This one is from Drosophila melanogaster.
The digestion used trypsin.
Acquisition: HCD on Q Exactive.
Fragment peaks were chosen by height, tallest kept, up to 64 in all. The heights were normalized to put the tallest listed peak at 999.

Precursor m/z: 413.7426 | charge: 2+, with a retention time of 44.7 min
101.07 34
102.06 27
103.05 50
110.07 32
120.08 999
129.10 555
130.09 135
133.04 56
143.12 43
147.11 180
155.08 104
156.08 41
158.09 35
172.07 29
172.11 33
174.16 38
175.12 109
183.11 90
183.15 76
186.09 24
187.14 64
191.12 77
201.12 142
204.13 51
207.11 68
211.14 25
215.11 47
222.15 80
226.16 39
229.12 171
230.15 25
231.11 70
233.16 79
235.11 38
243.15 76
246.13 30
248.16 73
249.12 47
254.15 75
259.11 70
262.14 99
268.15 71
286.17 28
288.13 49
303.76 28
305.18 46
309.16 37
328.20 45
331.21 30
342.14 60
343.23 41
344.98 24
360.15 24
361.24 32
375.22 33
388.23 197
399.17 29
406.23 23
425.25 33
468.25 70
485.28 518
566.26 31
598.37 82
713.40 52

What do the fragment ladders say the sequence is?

The 2+ precursor ion, m/z 413.7426, has neutral mass 825.471 Da.

y ladder, starting at 19.018 for water plus a proton, read from the C-terminus:
y1 175.12: +156.10 = R
y 331.21: +156.09 = possibly R, or G + V
y 388.23: +57.02 = G
y 485.28: +97.05 = P
y 598.37: +113.09 = L/I
y 713.40: +115.03 = D
Mass difference, last y ion to MH+: 113.08 = L/I

So far the sequence reads LDLPG{156.09}R, with masses in place of the unread parts. L = Leu or Ile.

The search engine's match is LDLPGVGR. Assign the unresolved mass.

VG accounts for the 156.09 gap (calc. 156.090).
The peptide's calculated mass is 825.471 Da.

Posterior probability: 99%
Fragment assignments: 175.12: y(1), 331.21: y(3), 388.23: y(4), 485.28: y(5), 243.15: y(5)++, 598.37: y(6), 713.40: y(7), 229.12: b(2), 158.09: y(1)-NH3, 215.11: y(2)-NH3, 468.25: y(5)-NH3, 201.12: a(2), 254.15: int(PGV)